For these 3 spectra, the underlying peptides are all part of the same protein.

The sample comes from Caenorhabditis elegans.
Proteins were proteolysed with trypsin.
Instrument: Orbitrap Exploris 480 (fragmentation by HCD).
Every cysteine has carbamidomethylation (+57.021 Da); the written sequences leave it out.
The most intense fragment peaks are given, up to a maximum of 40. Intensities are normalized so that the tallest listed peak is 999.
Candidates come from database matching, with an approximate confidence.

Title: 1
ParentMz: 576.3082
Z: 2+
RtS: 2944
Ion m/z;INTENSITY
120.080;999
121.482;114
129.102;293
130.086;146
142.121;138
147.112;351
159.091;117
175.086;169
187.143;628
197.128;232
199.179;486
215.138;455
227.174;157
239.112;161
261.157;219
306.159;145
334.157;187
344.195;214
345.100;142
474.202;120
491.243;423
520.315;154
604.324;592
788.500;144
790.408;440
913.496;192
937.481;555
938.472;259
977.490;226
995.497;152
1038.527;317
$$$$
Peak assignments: imm(F) = 120.080 | y1-H2O+ = 129.102 | y1-NH3+ = 130.086 | y1+ = 147.112 | imm(W) = 159.091 | a2+ = 187.143 | b2-H2O+ = 197.128 | b2+ = 215.138 | y2+ = 261.157 | FW-CO internal = 306.159 | FW internal = 334.157 | b3-H2O+ = 344.195 | y4+ = 491.243 | y5+ = 604.324 | y6+ = 790.408 | y7+ = 937.481 | y8+ = 1038.527
Proposed peptide: ITFWLTENK (0.99)

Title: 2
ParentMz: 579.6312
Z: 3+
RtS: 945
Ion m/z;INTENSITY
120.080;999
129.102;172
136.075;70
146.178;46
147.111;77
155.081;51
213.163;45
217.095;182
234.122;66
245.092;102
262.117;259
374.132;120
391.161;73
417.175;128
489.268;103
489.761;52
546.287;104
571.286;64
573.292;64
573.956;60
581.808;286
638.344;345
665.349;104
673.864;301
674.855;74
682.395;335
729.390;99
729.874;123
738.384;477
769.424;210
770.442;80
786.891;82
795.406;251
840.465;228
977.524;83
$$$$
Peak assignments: imm(F) = 120.080 | PG internal = 155.081 | a2+ = 234.122 | b2-NH3+ = 245.092 | b2+ = 262.117 | b3-NH3+ = 374.132 | b3+ = 391.161 | y9++ = 489.268 | y10++ = 546.287 | y11-NH3++ = 573.292 | parent-NH3+++ = 573.956 | y11++ = 581.808 | y12++ = 638.344 | y13-NH3++ = 665.349 | y13++ = 673.864 | y6+ = 682.395 | y14-H2O++ = 729.390 | y14-NH3++ = 729.874 | y14++ = 738.384 | y7+ = 769.424 | y15-NH3++ = 786.891 | y15++ = 795.406 | y8+ = 840.465 | y9+ = 977.524
Proposed peptide: FNEALANHASPGQKPR (0.99)

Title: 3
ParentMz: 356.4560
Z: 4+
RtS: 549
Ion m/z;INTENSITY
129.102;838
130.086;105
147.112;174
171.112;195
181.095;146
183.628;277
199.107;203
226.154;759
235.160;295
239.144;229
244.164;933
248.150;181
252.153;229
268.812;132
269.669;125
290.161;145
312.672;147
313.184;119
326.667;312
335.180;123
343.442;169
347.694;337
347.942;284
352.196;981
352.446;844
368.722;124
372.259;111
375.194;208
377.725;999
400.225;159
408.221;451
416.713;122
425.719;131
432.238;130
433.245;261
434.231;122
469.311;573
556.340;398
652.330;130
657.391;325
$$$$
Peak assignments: b2++ = 129.102 | y1-NH3+ = 130.086 | y1+ = 147.112 | PT-CO internal = 171.112 | PT-H2O internal = 181.095 | PT internal = 199.107 | y2-H2O+ = 226.154 | y4++ = 235.160 | y2+ = 244.164 | y7+++ = 252.153 | y5-H2O++ = 269.669 | SPK internal = 313.184 | b6-NH3++ = 326.667 | b6++ = 335.180 | parent-NH3++++ = 352.196 | parent-NH3++++ 13C = 352.446 | y7-H2O++ = 368.722 | y3+ = 372.259 | b7-NH3++ = 375.194 | y7++ = 377.725 | b8-NH3++ = 425.719 | y12+++ = 432.238 | y8-H2O++ = 433.245 | b8++ = 434.231 | y4+ = 469.311 | y5+ = 556.340 | b6-NH3+ = 652.330 | y6+ = 657.391
Proposed peptide: KKGPEEPTSPKPK (0.99)

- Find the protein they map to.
  SRP54-type proteins GTP-binding domain-containing protein (CELE_F38A1.8, G4RYA5).

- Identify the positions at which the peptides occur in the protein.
  KKGPEEPTSPKPK (223-235), ITFWLTENK (432-440), FNEALANHASPGQKPR (553-568).

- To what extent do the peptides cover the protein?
  38 of 625 residues, which is 6%.